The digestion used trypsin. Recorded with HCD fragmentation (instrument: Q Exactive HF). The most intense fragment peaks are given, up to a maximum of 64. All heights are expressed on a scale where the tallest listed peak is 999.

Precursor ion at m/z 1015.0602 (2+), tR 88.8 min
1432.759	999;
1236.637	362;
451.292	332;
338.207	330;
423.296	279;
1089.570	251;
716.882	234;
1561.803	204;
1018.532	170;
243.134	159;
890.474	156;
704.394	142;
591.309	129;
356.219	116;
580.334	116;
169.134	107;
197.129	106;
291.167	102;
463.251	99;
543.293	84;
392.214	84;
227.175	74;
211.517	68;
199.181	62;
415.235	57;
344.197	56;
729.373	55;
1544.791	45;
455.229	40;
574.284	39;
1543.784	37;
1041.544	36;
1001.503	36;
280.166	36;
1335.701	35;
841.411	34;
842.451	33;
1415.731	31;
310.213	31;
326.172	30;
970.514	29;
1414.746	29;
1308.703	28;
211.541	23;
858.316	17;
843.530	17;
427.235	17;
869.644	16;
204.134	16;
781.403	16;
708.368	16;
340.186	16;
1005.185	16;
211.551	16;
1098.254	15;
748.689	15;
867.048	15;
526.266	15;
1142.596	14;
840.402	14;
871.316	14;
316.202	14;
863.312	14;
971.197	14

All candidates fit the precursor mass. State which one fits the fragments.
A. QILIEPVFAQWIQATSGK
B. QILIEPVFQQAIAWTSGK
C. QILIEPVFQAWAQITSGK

Choose A, QILIEPVFAQWIQATSGK. Looking at matched b and y ions, we get 15 for A, 10 for B and 12 for C.

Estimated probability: 0.99
Annotated peaks:
169.134: internal-PV-CO
197.129: internal-PV
199.181: internal-IL-CO
204.134: y2
227.175: internal-IL
243.134: internal-IE
291.167: y3
326.172: internal-EPV
338.207: b3-NH3
340.186: internal-IEP
344.197: internal-PVF
356.219: internal-LIE
392.214: y4
415.235: internal-PVFA
451.292: b4-NH3
463.251: y5
543.293: internal-PVFAQ
574.284: y6-NH3
580.334: b5-NH3
591.309: y6
704.394: y7
708.368: y13-NH3(2+)
716.882: y13(2+)
729.373: internal-PVFAQW
781.403: y14(2+)
890.474: y8
1001.503: y9-NH3
1018.532: y9
1089.570: y10
1236.637: y11
1308.703: b11-NH3
1335.701: y12
1414.746: y13-H2O
1415.731: y13-NH3
1432.759: y13
1543.784: y14-H2O
1544.791: y14-H2O iso1
1561.803: y14